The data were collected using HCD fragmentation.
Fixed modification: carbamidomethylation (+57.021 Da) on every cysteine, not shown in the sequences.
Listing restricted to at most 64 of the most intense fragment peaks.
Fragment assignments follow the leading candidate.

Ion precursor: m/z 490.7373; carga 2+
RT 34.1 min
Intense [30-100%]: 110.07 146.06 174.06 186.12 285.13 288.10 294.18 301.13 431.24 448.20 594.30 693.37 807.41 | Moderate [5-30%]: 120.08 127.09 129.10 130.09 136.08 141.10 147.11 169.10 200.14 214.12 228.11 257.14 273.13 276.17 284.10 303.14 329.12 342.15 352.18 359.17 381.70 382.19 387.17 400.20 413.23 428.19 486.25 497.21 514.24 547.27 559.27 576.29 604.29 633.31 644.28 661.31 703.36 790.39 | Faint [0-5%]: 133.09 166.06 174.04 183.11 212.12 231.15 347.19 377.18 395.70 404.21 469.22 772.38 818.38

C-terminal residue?
K = lysine.

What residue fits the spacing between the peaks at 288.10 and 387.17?
That is a gap of 99.07, so it matches valine (V) (residue mass 99.07).

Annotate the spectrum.
146.06	a1
594.30	y4
301.13	int. YH
174.06	b1
288.10	b2
294.18	y2
186.12	int. NV-CO
807.41	y6
285.13	int. HF
110.07	imm(H)
448.20	int. YHF
431.24	y3
693.37	y5
129.10	y1-H2O
790.39	y6-NH3
400.20	int. VYH
514.24	int. NVYH
147.11	y1
130.09	y1-NH3
387.17	b3
120.08	imm(F)
257.14	int. HF-CO
136.08	imm(Y)
273.13	int. YH-CO
359.17	a3
276.17	y2-H2O
214.12	int. NV
413.23	y3-H2O
547.27	int. VYHF
576.29	y4-H2O
347.19	y5++
377.18	int. NVY
404.21	y6++
395.70	y6-NH3++

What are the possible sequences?
[+42.0106]-MNVYHFK (almost certain, 99%)

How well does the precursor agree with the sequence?
The calculated m/z is 490.7366, so the error is +1.5 ppm.

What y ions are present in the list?
y1, y2, y3, y4, y5 and y6.

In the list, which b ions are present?
b1, b2 and b3.

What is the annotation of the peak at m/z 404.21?
Identity of m/z 404.21: y6++ - the last 6 residues (NVYHFK), charge 2+.